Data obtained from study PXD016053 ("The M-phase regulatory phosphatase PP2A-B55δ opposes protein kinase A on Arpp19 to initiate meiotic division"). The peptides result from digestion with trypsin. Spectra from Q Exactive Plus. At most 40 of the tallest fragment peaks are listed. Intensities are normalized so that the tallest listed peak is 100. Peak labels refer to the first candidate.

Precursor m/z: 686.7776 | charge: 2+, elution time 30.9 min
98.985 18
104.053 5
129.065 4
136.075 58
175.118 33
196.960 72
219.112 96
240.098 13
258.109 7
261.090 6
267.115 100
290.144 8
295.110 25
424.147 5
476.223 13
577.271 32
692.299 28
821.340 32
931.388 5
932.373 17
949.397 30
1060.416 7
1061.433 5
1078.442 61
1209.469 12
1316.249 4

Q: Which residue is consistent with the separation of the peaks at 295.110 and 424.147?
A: The distance between the peaks is 129.037, which fits the residue mass of glutamate (E), 129.043.

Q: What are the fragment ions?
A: 267.12 is a(2), 1078.44 is y(8), 136.08 is imm. Y, 175.12 is y(1), 821.34 is y(6), 577.27 is y(4), 949.40 is y(7), 692.30 is y(5), 295.11 is b(2), 932.37 is y(7)-NH3, 476.22 is y(3), 240.10 is internal EQ-H2O, 1209.47 is y(9), 290.14 is y(2), 258.11 is internal EQ, 261.09 is internal ME, 424.15 is b(3), 104.05 is imm. M, 931.39 is y(7)-H2O

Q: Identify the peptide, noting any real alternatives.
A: YMEQEDTWDR - very high